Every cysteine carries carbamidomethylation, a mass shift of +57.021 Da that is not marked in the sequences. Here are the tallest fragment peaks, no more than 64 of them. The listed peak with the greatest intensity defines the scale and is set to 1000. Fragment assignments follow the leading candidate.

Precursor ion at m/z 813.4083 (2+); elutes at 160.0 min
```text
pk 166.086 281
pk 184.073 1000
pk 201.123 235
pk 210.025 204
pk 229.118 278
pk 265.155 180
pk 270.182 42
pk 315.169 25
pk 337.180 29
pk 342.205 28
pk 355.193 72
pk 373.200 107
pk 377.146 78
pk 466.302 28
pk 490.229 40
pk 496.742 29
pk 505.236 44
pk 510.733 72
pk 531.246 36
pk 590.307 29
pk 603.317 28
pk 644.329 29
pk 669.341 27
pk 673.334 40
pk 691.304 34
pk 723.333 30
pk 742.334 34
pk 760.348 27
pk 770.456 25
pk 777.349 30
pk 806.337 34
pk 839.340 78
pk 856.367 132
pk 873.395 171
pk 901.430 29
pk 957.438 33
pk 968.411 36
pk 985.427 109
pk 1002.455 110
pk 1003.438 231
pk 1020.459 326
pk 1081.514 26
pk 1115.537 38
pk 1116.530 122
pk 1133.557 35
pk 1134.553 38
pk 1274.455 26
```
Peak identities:
166.09 → y1
265.16 → y2
531.25 → b5
644.33 → b6
873.40 → b8
1020.46 → b9
1133.56 → b10
742.33 → b7-NH3
856.37 → b8-NH3
1002.46 → b9-H2O
1003.44 → b9-NH3
1115.54 → b10-H2O
1116.53 → b10-NH3
315.17 → NSL internal
342.21 → LVE internal
377.15 → DNF internal
490.23 → LDNF internal
1134.55 → b10 M+1
Proposed peptides:
- LTDNSLDNFLVEVF 0.99
Modified residues: none; Calculated mass: 1624.7985 Da; Error: +2.2 ppm; Explained intensity: 41%; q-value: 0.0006; Organism: Salmo salar; Peptide ends: one end was not made by the enzyme; Order not fixed by the main ion series: L1-S5, D7-N8, V11-E12

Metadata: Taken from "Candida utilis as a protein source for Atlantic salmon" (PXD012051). The origin of the sample is Salmo salar. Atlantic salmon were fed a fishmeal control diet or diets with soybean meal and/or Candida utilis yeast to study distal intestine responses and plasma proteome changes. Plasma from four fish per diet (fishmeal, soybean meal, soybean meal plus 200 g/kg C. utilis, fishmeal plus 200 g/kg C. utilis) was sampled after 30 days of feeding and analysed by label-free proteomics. Sample conditions: material: blood plasma. Enzyme used for proteolysis: trypsin. The instrument used was Q Exactive.